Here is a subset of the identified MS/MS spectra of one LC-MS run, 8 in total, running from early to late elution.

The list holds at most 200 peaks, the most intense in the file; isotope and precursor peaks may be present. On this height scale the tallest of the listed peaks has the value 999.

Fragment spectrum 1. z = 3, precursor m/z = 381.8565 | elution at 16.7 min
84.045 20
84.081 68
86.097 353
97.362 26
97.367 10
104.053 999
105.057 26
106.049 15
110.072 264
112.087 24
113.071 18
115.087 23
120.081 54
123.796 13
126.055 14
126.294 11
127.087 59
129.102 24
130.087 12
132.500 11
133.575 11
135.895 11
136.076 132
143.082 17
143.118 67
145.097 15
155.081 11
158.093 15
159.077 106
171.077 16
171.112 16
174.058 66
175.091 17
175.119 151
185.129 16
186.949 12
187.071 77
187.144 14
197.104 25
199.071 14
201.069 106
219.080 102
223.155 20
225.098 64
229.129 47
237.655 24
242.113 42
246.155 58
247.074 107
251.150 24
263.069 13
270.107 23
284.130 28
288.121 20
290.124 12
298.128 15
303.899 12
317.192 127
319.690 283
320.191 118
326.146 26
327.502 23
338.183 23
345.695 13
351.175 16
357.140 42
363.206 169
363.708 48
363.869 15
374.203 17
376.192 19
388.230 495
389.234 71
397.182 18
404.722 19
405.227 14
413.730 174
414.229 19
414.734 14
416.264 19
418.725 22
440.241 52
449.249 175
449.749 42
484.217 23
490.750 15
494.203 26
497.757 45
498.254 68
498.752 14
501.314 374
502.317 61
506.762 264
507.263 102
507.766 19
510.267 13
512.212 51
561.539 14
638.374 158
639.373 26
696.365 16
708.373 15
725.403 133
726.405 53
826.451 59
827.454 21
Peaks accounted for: 104.053 -> imm(M) | 388.230 -> y4 | 501.314 -> y5 | 86.097 -> imm(L/I) | 319.690 -> y6++ | 506.762 -> y10++ | 110.072 -> imm(H) | 449.249 -> y9++ | 413.730 -> y8++ | 363.206 -> y7++ | 638.374 -> y6 | 175.119 -> y1 | 725.403 -> y7 | 317.192 -> y3 | 320.191 -> y6++ 13C | 247.074 -> b2 | 159.077 -> int. DA-CO | 219.080 -> a2 | 507.263 -> y10++ 13C | 187.071 -> int. DA | 389.234 -> y4 13C | 225.098 -> int. SH | 502.317 -> y5 13C | 826.451 -> y8 | 246.155 -> y2 | 726.405 -> y7 13C | 440.241 -> y9-H2O++ | 363.708 -> y7++ 13C | 229.129 -> y2-NH3 | 497.757 -> y10-H2O++ | 449.749 -> y9++ 13C | 639.373 -> y6 13C | 105.057 -> imm(M) 13C | 326.146 -> int. TSH | 197.104 -> int. SH-CO | 112.087 -> imm(R-NH3) | 251.150 -> int. HI | 338.183 -> int. SHI | 115.087 -> int. AA-CO | 270.107 -> int. DAT-H2O | 827.454 -> y8 13C | 288.121 -> int. DAT | 223.155 -> int. HI-CO | 404.722 -> y8-H2O++ | 414.229 -> y8++ 13C | 507.766 -> y10++ 13C2 | 397.182 -> int. ATSH | 143.082 -> int. AA | 185.129 -> int. IA | 708.373 -> y7-NH3 | 158.093 -> y1-NH3 | 414.734 -> y8++ 13C2 | 405.227 -> y8-H2O++ 13C
Leading candidate: MDATSHIAAAR (0.99)

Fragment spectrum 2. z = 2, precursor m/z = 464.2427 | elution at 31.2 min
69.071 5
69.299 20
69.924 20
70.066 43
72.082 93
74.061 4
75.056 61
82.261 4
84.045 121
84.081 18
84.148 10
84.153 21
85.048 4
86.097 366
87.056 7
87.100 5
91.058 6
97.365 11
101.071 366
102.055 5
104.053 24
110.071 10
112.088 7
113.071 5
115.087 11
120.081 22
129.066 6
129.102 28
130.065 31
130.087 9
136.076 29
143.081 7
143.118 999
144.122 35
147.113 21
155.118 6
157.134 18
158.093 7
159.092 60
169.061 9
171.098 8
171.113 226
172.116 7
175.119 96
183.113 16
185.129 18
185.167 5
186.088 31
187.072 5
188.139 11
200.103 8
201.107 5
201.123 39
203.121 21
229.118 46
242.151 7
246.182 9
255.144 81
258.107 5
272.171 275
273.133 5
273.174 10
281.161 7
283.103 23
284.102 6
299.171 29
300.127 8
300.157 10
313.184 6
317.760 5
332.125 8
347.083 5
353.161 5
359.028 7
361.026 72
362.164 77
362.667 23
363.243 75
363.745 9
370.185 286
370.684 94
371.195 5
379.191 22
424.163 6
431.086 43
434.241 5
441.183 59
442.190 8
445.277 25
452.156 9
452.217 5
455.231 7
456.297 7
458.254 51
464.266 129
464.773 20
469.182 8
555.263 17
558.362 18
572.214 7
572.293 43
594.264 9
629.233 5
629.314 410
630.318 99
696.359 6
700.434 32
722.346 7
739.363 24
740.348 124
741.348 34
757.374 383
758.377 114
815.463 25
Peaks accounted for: 143.118 -> a2 | 629.314 -> y5 | 757.374 -> y6 | 86.097 -> imm(L/I) | 101.071 -> imm(Q) | 272.171 -> y2 | 171.113 -> b2 | 740.348 -> y6-NH3 | 84.045 -> imm(Q-NH3) | 758.377 -> y6 13C | 630.318 -> y5 13C | 175.119 -> y1 | 255.144 -> y2-NH3 | 159.092 -> imm(W) | 458.254 -> y3 | 70.066 -> imm(P) | 572.293 -> y4 | 144.122 -> a2 13C | 741.348 -> y6-NH3 13C | 186.088 -> int. QG | 299.171 -> b3 | 379.191 -> y6++ | 555.263 -> y4-NH3 | 273.174 -> y2 13C | 87.056 -> imm(N) | 112.088 -> imm(R-NH3) | 172.116 -> b2 13C | 242.151 -> int. IQ | 281.161 -> b3-H2O | 158.093 -> y1-NH3 | 87.100 -> imm(L/I) 13C
Leading candidate: GIQGNWPR (0.99)
Looks chimeric with: LDAAIAQVK [z=2] - 147.113 -> y1 | 229.118 -> b2 | 246.182 -> y2 | 300.157 -> b3 | 371.195 -> b4 | 445.277 -> y4 | 558.362 -> y5 | 700.434 -> y7 | 815.463 -> y8

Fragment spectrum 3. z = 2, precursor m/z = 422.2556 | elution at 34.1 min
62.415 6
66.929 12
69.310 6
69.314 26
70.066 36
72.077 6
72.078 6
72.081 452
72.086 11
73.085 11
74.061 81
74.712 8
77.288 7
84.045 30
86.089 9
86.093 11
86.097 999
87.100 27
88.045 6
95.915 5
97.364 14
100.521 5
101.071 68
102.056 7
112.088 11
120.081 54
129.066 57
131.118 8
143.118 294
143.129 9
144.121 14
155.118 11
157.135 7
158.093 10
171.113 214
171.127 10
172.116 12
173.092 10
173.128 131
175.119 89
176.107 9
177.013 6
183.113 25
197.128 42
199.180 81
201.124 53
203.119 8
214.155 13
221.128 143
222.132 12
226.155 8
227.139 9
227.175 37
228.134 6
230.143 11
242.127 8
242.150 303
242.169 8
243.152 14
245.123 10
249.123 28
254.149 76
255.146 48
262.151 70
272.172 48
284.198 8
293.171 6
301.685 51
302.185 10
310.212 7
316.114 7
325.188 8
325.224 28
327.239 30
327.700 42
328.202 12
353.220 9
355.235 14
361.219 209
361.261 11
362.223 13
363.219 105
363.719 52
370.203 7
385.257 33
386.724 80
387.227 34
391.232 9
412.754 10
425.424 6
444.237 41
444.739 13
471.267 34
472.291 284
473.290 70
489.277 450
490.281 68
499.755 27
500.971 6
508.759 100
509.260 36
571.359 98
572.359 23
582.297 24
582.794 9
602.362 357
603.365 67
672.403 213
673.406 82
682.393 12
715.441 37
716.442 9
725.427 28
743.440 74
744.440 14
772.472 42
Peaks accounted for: 86.097 -> imm(L/I) | 72.081 -> imm(V) | 489.277 -> y4 | 602.362 -> y5 | 242.150 -> b3 | 143.118 -> int. GL-CO | 171.113 -> int. GL | 361.219 -> y3 | 175.119 -> y1 | 199.180 -> int. LL-CO | 262.151 -> y2 | 490.281 -> y4 13C | 101.071 -> a2 | 603.365 -> y5 13C | 129.066 -> b2 | 301.685 -> y5++ | 772.472 -> y7 | 227.175 -> int. LL | 715.441 -> y6 | 471.267 -> y4-H2O | 327.239 -> a4 | 84.045 -> imm(Q-NH3) | 87.100 -> imm(L/I) 13C | 243.152 -> b3 13C | 144.121 -> int. GL-CO 13C | 355.235 -> b4 | 214.155 -> a3 | 362.223 -> y3 13C | 172.116 -> int. GL 13C | 73.085 -> imm(V) 13C | 112.088 -> imm(R-NH3) | 158.093 -> y1-NH3 | 302.185 -> y5++ 13C | 245.123 -> y2-NH3 | 716.442 -> y6 13C | 284.198 -> int. GLL | 228.134 -> int. QV | 293.171 -> y5-NH3++
Leading candidate: AGLLQVSR (0.99)

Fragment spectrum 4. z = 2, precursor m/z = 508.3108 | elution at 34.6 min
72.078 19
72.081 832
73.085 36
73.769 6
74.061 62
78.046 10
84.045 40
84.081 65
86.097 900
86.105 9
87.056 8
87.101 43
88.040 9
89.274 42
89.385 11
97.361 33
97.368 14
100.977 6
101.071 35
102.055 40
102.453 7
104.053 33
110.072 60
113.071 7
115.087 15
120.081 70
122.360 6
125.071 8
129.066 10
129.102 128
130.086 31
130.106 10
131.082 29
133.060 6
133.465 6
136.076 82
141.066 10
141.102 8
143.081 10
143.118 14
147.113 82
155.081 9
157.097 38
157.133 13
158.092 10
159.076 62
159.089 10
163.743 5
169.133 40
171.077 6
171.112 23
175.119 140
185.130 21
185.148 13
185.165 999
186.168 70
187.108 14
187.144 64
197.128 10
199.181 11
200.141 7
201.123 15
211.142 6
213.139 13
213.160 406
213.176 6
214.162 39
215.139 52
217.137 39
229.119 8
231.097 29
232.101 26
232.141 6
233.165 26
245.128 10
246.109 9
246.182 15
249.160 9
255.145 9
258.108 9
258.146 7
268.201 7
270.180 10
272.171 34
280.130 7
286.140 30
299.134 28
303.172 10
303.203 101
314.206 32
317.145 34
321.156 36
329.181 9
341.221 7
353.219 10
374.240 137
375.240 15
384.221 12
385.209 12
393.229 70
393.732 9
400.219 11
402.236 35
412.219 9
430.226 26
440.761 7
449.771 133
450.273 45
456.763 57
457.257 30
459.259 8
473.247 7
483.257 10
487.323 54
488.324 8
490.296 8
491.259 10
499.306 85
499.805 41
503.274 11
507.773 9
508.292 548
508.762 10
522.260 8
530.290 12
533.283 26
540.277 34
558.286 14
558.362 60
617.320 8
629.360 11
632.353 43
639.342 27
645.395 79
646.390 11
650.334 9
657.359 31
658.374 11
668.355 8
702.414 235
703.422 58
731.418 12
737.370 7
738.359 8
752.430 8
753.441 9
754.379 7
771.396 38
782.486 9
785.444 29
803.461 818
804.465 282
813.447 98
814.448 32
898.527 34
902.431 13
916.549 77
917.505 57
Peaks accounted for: 185.165 -> a2 | 86.097 -> imm(L/I) | 72.081 -> imm(V) | 803.461 -> y9 | 213.160 -> b2 | 804.465 -> y9 13C | 702.414 -> y8 | 374.240 -> y4 | 449.771 -> y10-H2O++ | 129.102 -> y1-H2O | 303.203 -> y3 | 499.306 -> parent-H2O++ | 147.113 -> y1 | 645.395 -> y7 | 916.549 -> y10 | 393.229 -> y9-H2O++ | 186.168 -> a2 13C | 84.081 -> imm(K-NH3) | 187.144 -> int. LT-CO | 74.061 -> imm(T) | 159.076 -> int. TG | 558.362 -> y6 | 703.422 -> y8 13C | 487.323 -> y5 | 215.139 -> int. LT | 450.273 -> y10-H2O++ 13C | 87.101 -> imm(L/I) 13C | 499.805 -> parent-H2O++ 13C | 214.162 -> b2 13C | 157.097 -> int. GV | 73.085 -> imm(V) 13C | 101.071 -> int. AG-CO | 402.236 -> y9++ | 317.145 -> int. TGSA | 898.527 -> y10-H2O | 314.206 -> b3 | 130.086 -> y1-NH3 | 785.444 -> y9-H2O | 131.082 -> int. TG-CO | 185.130 -> int. AI | 246.182 -> y2 | 375.240 -> y4 13C | 157.133 -> int. AI-CO | 141.066 -> int. TG-H2O | 197.128 -> int. LT-H2O | 130.106 -> y1-H2O 13C | 353.219 -> b4-H2O | 129.066 -> int. AG | 246.109 -> int. TGS | 329.181 -> int. GSAI | 393.732 -> y9-H2O++ 13C | 752.430 -> b9-H2O | 488.324 -> y5 13C | 341.221 -> int. IAGV
Leading candidate: VLTGSAIAGVK (0.99)

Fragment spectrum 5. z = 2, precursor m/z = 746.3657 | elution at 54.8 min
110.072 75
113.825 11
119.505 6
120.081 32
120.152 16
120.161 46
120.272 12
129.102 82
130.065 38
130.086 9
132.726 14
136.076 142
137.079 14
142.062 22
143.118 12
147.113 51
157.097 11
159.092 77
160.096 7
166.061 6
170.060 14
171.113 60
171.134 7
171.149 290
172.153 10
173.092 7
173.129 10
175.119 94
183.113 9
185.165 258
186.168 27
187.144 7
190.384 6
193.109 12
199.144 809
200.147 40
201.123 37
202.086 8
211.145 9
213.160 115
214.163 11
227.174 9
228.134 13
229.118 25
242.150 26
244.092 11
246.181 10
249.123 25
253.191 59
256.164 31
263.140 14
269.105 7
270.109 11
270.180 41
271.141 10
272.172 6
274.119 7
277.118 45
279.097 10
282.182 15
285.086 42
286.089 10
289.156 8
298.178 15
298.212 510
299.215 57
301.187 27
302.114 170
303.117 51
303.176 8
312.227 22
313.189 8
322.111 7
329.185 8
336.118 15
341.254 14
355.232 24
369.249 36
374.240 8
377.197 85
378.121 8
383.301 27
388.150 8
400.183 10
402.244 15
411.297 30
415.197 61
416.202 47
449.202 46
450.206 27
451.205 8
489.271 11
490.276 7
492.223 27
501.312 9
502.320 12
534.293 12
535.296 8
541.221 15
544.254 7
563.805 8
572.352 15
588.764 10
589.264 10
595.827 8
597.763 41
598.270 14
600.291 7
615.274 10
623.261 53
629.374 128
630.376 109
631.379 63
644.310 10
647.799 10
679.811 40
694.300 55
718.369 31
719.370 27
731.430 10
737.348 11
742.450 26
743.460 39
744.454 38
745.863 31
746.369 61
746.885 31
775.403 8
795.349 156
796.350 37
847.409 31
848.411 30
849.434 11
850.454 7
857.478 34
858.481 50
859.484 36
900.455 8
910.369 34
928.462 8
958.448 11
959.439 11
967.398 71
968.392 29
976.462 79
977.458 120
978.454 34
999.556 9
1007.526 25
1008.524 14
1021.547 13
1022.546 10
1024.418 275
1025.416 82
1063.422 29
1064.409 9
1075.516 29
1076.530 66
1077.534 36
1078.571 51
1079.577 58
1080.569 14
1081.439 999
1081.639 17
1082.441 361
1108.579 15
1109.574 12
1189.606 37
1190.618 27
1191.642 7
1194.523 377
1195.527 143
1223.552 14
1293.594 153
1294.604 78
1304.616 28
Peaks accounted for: 1081.439 -> y11 | 199.144 -> b2 | 298.212 -> b3 | 1194.523 -> y12 | 1082.441 -> y11 13C | 171.149 -> a2 | 1024.418 -> y10 | 185.165 -> int. VI-CO | 795.349 -> y7 | 1293.594 -> y13 | 1195.527 -> y12 13C | 213.160 -> int. VI | 175.119 -> y1 | 377.197 -> y3 | 1025.416 -> y10 13C | 1294.604 -> y13 13C | 967.398 -> y9 | 746.369 -> parent++ | 171.113 -> int. IG | 299.215 -> b3 13C | 694.300 -> y6 | 623.261 -> y5 | 270.180 -> int. VIG | 597.763 -> y12++ | 200.147 -> b2 13C | 796.350 -> y7 13C | 369.249 -> int. VVIG | 910.369 -> y8 | 411.297 -> b4 | 1063.422 -> y11-H2O | 492.223 -> y4 | 186.168 -> int. VI-CO 13C | 383.301 -> a4 | 312.227 -> int. VVI | 541.221 -> y11++ | 598.270 -> y12++ 13C | 228.134 -> int. IGG | 143.118 -> int. IG-CO | 214.163 -> int. VI 13C | 589.264 -> y12-H2O++ 13C | 172.153 -> a2 13C | 588.764 -> y12-H2O++ | 1064.409 -> y11-NH3 | 173.092 -> int. TA
Leading candidate: VVVIGGGDTAMDCVR (0.90)
Looks chimeric with: WDLVEETQDQVK [z=2] - 147.113 -> y1 | 246.181 -> y2 | 302.114 -> b2 | 374.240 -> y3 | 415.197 -> b3 | 718.369 -> y6 | 847.409 -> y7 | 976.462 -> y8

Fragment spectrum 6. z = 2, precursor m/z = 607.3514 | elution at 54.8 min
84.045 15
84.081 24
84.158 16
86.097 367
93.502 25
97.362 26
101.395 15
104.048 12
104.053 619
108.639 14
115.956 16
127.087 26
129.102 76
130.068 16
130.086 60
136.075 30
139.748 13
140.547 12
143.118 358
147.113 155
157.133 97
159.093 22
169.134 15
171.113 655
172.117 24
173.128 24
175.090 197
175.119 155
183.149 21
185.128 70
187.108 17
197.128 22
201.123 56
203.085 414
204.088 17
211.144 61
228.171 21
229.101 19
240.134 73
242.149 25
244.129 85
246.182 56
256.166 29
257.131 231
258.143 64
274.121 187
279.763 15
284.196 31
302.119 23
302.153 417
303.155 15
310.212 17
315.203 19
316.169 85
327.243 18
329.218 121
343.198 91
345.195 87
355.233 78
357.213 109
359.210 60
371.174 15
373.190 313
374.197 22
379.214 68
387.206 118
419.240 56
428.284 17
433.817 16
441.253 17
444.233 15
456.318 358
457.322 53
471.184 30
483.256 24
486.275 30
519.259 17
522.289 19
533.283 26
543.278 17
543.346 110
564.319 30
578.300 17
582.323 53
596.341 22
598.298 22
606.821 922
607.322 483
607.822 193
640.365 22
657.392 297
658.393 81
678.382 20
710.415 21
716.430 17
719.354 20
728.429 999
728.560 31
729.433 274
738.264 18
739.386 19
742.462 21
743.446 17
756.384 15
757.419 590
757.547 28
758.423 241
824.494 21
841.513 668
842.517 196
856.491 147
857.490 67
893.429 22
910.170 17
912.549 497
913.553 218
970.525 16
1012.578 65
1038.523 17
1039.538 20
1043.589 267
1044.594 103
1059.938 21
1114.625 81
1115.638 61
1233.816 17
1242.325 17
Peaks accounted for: 728.429 -> y7 | 841.513 -> y8 | 171.113 -> b2 | 104.053 -> imm(M) | 912.549 -> y9 | 302.153 -> b3 | 203.085 -> int. AM | 86.097 -> imm(L/I) | 143.118 -> a2 | 456.318 -> y4 | 373.190 -> b4 | 657.392 -> y6 | 729.433 -> y7 13C | 1043.589 -> y10 | 913.553 -> y9 13C | 175.090 -> int. AM-CO | 842.517 -> y8 13C | 274.121 -> int. AMA | 147.113 -> y1 | 387.206 -> int. AMAI | 543.346 -> y5 | 1044.594 -> y10 13C | 157.133 -> int. AI-CO | 345.195 -> a4 | 316.169 -> int. MAI | 1114.625 -> y11 | 658.393 -> y6 13C | 129.102 -> y1-H2O | 185.128 -> int. AI | 211.144 -> int. PL | 1115.638 -> y11 13C | 130.086 -> y1-NH3 | 246.182 -> y2 | 457.322 -> y4 13C | 486.275 -> b5 | 256.166 -> int. AIA | 84.081 -> imm(K-NH3) | 172.117 -> b2 13C | 640.365 -> y6-NH3 | 824.494 -> y8-NH3 | 710.415 -> y7-H2O | 228.171 -> y2-H2O | 183.149 -> int. PL-CO | 204.088 -> int. AM 13C | 310.212 -> int. PLV | 303.155 -> b3 13C
Leading candidate: VAMAIANSPLVK (0.99)

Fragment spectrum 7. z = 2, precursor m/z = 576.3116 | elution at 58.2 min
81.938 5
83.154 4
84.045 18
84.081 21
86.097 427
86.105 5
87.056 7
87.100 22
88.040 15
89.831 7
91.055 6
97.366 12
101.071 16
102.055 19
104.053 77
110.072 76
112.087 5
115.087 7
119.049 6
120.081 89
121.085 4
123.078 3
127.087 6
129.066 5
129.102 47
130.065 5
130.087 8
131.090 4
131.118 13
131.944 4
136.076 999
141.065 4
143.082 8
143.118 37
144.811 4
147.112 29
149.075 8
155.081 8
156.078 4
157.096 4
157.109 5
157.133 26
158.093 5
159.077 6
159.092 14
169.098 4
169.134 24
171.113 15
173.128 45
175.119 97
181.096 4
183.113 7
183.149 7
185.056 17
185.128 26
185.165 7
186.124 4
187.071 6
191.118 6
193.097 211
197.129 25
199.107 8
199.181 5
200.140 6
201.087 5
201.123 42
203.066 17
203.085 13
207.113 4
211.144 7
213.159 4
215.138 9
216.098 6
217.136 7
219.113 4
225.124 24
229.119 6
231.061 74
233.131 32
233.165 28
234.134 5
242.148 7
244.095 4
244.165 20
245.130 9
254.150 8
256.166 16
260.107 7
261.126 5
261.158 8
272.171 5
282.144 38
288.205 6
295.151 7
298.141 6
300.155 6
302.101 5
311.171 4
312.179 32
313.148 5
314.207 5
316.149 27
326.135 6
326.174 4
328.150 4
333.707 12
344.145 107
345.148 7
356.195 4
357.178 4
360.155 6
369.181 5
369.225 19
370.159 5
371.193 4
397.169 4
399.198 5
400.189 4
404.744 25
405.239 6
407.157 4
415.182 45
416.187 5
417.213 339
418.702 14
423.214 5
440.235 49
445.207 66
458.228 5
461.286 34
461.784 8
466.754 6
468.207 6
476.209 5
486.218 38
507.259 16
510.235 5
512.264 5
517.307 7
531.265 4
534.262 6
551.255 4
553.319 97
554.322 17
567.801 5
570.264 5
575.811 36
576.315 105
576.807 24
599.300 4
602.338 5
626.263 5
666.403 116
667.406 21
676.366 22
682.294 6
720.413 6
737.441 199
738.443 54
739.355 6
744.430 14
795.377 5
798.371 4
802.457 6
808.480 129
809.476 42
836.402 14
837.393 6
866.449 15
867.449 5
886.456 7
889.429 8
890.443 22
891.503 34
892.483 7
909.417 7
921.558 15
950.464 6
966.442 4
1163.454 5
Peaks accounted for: 86.097 -> imm(L/I) | 737.441 -> y6 | 808.480 -> y7 | 666.403 -> y5 | 344.145 -> b3 | 576.315 -> parent++ | 553.319 -> y4 | 175.119 -> y1 | 110.072 -> imm(H) | 231.061 -> b2 | 738.443 -> y6 13C | 440.235 -> y3 | 415.182 -> b4 | 809.476 -> y7 13C | 486.218 -> b5 | 461.286 -> y8++ | 312.179 -> y2 | 316.149 -> a3 | 404.744 -> y7++ | 87.100 -> imm(L/I) 13C | 667.406 -> y5 13C | 369.225 -> y6++ | 84.045 -> imm(Q-NH3) | 203.066 -> a2 | 554.322 -> y4 13C | 101.071 -> imm(Q) | 256.166 -> int. LAA | 921.558 -> y8 | 88.040 -> a1 | 333.707 -> y5++ | 461.784 -> y8++ 13C | 295.151 -> y2-NH3 | 345.148 -> b3 13C | 468.207 -> b5-H2O | 720.413 -> y6-NH3 | 300.155 -> int. DLA | 326.135 -> b3-H2O | 112.087 -> imm(R-NH3) | 158.093 -> y1-NH3 | 458.228 -> a5 | 416.187 -> b4 13C | 567.801 -> parent-NH3++ | 157.109 -> y1-H2O | 423.214 -> y3-NH3 | 599.300 -> b6 | 397.169 -> b4-H2O | 371.193 -> int. DLAA
Leading candidate: DDLAALLQHR (0.99)

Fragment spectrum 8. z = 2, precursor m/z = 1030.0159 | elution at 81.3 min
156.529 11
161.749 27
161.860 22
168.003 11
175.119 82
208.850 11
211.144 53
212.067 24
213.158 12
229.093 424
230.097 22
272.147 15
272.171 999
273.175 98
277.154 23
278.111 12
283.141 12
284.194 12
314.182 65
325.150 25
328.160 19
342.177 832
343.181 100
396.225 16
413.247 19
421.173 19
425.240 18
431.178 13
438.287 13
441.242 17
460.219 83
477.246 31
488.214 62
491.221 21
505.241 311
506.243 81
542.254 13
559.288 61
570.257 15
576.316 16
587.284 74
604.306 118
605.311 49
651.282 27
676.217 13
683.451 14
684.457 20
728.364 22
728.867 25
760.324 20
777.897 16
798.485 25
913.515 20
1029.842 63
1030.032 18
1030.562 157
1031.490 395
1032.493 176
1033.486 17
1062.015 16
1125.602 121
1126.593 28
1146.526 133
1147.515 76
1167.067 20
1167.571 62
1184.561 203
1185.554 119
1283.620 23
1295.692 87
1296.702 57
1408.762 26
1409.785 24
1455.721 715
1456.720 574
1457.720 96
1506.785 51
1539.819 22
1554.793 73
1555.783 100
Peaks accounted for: 272.171 -> y2 | 342.177 -> b3 | 1455.721 -> y13 | 1456.720 -> y13 13C | 229.093 -> b2 | 505.241 -> b4 | 1146.526 -> y10 | 1125.602 -> b10 | 604.306 -> b5 | 343.181 -> b3 13C | 1555.783 -> y14 13C | 273.175 -> y2 13C | 1457.720 -> y13 13C2 | 175.119 -> y1 | 506.243 -> b4 13C | 587.284 -> b5-NH3 | 1554.793 -> y14 | 314.182 -> a3 | 488.214 -> b4-NH3 | 211.144 -> int. PL | 605.311 -> b5 13C | 477.246 -> a4 | 728.867 -> y13++ 13C | 325.150 -> b3-NH3 | 212.067 -> b2-NH3 | 277.154 -> int. LY | 728.364 -> y13++ | 230.097 -> b2 13C | 913.515 -> b8 | 425.240 -> int. PLVD | 576.316 -> a5 | 777.897 -> y14++ | 213.158 -> int. LV
Leading candidate: NNLYVPLVDPSQNAFDPR (0.90)

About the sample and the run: Sample origin: Paracoccus denitrificans SD1. Proteins were proteolysed with trypsin. The spectra come from Orbitrap Exploris 480, and fragmentation was by HCD.